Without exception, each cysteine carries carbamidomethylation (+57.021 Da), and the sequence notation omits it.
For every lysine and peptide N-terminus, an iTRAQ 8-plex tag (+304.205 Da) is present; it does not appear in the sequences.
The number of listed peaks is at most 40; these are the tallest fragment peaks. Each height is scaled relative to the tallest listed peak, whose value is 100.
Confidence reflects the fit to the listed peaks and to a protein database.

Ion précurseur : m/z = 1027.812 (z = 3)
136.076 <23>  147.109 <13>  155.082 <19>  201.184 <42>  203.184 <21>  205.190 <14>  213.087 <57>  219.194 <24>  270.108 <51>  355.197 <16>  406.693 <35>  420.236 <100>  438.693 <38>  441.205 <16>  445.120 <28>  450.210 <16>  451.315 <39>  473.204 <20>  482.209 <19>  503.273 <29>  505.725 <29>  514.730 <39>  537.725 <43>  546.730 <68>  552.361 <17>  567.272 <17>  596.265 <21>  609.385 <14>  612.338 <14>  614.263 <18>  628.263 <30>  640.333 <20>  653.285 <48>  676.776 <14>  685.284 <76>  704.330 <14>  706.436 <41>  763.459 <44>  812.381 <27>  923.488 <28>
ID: DM(+15.99)HGDSEYNIM(+15.99)FGPDICGPGTK (99%)
Formula: C117[13C]14H201N33[15N]2O44S3
Calculated monoisotopic mass: 3080.4139 Da
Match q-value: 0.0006
Measured neutral mass: 3080.414 Da
Order not shown by the fragments: G4-D5, I10-I16
Peak identities:
y1: 451.32
y2: 552.36
y3: 609.39
y4: 706.44
y5: 763.46
y6: 923.49
b1: 420.24
b2: 567.27
b3: 704.33
b5(2+): 438.69
b6(2+): 482.21
b7(2+): 546.73
b8(2+): 628.26
b9(2+): 685.28
b2-64: 503.27
b3-64: 640.33
b5-64: 812.38
b6-18(2+): 473.20
b7-18(2+): 537.73
b9-17(2+): 676.78
internal GP: 155.08
internal PD: 213.09
internal GPD: 270.11
imm Y: 136.08

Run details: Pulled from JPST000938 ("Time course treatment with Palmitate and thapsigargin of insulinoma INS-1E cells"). Organism(s): Rattus rattus. Sample conditions: material: INS-1E insulinoma cells; strain: INS-1E. Cleaved with trypsin. Instrument: LTQ Orbitrap Velos (fragmentation by HCD).